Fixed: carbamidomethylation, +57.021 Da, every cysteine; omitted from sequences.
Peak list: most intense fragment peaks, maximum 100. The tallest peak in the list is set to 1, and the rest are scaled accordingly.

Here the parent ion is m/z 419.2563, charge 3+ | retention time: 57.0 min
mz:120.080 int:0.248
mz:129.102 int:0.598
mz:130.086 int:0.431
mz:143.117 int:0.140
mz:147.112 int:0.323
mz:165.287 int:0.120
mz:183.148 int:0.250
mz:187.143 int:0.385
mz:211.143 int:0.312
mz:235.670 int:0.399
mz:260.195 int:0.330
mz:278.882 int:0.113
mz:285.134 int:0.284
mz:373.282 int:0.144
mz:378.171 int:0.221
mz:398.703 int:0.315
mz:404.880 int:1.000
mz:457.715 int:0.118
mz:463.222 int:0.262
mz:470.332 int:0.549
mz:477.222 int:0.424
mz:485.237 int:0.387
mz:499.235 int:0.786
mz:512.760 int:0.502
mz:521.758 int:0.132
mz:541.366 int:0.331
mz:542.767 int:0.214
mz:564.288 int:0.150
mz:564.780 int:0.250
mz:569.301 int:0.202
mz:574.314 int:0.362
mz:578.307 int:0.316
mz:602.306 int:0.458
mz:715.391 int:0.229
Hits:
  FHLGFIAPLLK | 99%
Chemical formula: C64H98N14O12; Calculated monoisotopic mass: 1254.7489 Da; Error: -1.4 ppm; Bonds covered: 7 of 10; Protein match: Tyrosine--tRNA ligase (yars-1, G5ED95); Protein positions: 416-426; Protein's organism: Caenorhabditis elegans; Measured neutral mass: 1254.747 Da; Stretches of unproven order: F1-H2, L3-F5
Ions assigned:
y1: 147.11
y2: 260.20
y3: 373.28
y3++: 187.14
y4: 470.33
y4++: 235.67
y5: 541.37
b2: 285.13
b5: 602.31
b6: 715.39
y1-H2O: 129.10
y1-NH3: 130.09
a5: 574.31
immonium F: 120.08

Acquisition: The sample was obtained from Caenorhabditis elegans. Experimental condition: material: embryos; treatment: heat stress (26 °C); extract: GFP-Trap immunoprecipitation. The peptides come from proteins digested with trypsin. Peptides were fragmented with HCD and the spectra were recorded on Orbitrap Exploris 480.